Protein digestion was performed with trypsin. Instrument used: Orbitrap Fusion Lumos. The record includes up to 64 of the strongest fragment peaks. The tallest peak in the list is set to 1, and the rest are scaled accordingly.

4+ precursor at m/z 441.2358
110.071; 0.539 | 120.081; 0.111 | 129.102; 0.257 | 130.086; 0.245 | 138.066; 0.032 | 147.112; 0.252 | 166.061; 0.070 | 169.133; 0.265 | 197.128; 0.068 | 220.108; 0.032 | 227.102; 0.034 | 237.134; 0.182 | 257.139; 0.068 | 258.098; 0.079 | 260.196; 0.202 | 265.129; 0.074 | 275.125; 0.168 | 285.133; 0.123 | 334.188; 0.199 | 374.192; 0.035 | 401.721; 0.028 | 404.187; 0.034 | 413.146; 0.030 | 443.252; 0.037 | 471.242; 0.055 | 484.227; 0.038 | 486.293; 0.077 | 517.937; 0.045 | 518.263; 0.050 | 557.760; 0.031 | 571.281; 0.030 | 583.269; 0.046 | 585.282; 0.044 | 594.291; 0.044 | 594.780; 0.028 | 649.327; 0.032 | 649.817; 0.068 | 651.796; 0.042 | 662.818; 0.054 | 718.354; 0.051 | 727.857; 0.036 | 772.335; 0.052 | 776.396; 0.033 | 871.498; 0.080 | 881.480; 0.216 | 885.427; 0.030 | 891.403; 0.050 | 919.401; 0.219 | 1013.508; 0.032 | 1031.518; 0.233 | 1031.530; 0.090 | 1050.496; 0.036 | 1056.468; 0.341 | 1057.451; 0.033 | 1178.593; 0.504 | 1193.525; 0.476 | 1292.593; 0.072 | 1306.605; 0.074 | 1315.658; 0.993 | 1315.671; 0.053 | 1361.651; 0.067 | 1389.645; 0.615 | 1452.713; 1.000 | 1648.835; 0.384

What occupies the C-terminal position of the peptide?
K, that is, lysine.

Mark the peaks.
147.112 → y1 +K
260.196 → y2 +I
486.293 → y4 +PE
871.498 → y7 +TQR
1031.530 → y8 +C[Carbamidomethyl]
1178.593 → y9 +F
1315.658 → y10 +H
1452.713 → y11 +H
776.396 → y12^2+ +V
517.937 → y12^3+
1648.835 → y13 +P
129.102 → y1-18
130.086 → y1-17
649.327 → y10-18^2+
649.817 → y10-17^2+
718.354 → y11-17^2+
169.133 → PV-28 internal
197.128 → PV internal
227.102 → PE internal
237.134 → VH internal
257.139 → HF-28 internal
275.125 → HH internal
285.133 → HF internal
334.188 → PVH internal
374.192 → VHH internal
471.242 → PVHH internal
110.071 → imm(H)
120.081 → imm(F)

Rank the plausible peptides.
LPVHHFC[Carbamidomethyl]TQRPEIK
How sure: 99%

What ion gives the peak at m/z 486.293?
That's y4 at m/z 486.293, in other words the last 4 residues (PEIK), charge 1+.

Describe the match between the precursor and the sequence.
Referenced to the computed m/z of 441.2359, the error is -0.2 ppm.

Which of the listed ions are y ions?
y1, y2, y4, y7, y8, y9, y10, y11, y12 and y13.